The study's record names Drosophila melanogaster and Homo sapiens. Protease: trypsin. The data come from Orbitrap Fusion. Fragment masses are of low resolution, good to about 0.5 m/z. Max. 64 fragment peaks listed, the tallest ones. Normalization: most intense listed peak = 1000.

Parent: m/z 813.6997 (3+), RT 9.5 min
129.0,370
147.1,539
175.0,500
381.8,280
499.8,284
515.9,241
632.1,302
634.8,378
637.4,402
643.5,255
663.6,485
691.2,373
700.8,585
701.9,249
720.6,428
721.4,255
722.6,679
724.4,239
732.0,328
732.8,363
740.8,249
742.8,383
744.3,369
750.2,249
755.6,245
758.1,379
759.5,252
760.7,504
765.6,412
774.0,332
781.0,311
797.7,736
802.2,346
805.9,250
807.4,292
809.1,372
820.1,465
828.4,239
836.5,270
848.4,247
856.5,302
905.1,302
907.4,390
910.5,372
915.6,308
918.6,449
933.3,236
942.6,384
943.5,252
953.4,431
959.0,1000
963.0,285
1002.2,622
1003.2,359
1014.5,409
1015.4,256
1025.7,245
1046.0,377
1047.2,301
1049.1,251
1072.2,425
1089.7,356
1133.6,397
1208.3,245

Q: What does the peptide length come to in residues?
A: Residue count: 23.

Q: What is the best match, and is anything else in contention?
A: SSSSSSSSSQQPGRPSM(ox)PVDYHK, 0.98

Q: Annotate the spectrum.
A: 147.1 (y1 +K) | 758.1 (y6) | 700.8 (y12^2) | 828.4 (y14^2 +QQ) | 915.6 (y16^2 +SS) | 959.0 (y17^2 +S) | 1046.0 (y19^2 +SS) | 175.0 (b2 +SS) | 724.4 (b15^2) | 129.0 (y1-H2O) | 755.6 (y13-H2O^2 or y21^3) | 1089.7 (y20^2 or y9)

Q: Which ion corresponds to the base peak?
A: The signal at m/z 959.0 corresponds to y17^2, namely the last 17 residues (SSSQQPGRPSMPVDYHK), charge 2+.

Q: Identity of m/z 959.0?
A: m/z 959.0 represents y17^2, namely the last 17 residues (SSSQQPGRPSMPVDYHK), charge 2+.

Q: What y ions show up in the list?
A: y1, y6, y12, y14, y16, y17 and y19.